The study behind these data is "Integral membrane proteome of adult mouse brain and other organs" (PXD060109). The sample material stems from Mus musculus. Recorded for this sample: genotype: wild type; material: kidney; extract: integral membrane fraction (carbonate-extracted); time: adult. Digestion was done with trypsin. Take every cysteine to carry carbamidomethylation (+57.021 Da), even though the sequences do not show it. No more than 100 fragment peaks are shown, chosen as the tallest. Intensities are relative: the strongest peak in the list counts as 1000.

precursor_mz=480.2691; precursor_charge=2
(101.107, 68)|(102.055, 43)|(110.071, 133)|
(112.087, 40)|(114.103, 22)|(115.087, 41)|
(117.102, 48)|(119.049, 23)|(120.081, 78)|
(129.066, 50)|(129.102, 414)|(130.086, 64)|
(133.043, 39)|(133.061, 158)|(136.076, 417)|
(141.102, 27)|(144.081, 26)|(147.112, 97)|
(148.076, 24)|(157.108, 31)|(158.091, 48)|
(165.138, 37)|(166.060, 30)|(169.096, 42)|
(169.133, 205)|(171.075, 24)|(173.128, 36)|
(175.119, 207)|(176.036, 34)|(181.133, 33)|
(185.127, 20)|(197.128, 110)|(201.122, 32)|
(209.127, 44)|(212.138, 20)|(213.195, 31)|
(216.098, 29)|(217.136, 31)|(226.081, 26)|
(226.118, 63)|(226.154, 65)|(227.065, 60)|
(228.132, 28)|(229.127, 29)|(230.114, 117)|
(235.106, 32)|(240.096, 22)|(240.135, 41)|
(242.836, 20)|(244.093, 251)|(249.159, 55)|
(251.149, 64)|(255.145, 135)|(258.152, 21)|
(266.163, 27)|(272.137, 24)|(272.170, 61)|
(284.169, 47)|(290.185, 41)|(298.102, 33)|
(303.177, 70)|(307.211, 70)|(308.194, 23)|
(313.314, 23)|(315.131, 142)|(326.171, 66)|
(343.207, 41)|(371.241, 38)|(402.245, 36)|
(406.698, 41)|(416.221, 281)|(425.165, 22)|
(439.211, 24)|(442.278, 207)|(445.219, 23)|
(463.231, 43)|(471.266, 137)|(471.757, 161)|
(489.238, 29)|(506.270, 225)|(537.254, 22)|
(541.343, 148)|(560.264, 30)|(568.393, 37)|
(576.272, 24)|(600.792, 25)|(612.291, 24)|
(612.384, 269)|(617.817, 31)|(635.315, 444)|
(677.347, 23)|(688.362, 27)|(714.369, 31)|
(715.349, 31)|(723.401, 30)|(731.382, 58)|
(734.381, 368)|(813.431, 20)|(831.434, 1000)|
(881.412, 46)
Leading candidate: KPVEYAPR
Posterior probability: 99%
Mods: none; Error: +0.0 ppm; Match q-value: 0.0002; Protein match: Clarin-3 (Clrn3, Q8BHH8); Position in protein: 214-221; Organism: Mus musculus; Neutral mass: 958.524 Da; Order not fixed by the main ion series: none
Labelled peaks:
  175.119 y1
  272.170 y2
  343.207 y3
  506.270 y4
  635.315 y5
  734.381 y6
  831.434 y7
  416.221 y7(2+)
  226.154 b2
  688.362 b6
  157.108 y1-H2O
  158.091 y1-NH3
  255.145 y2-NH3
  813.431 y7-H2O
  209.127 b2-NH3
  307.211 b3-H2O
  308.194 b3-NH3
  101.107 a1
  471.266 p-H2O(2+)
  471.757 p-NH3(2+)
  141.102 int AP-CO
  169.096 int AP
  169.133 int PV-CO
  197.128 int PV
  235.106 int YA
  326.171 int PVE
  102.055 imm E
  112.087 imm R-NH3
  136.076 imm Y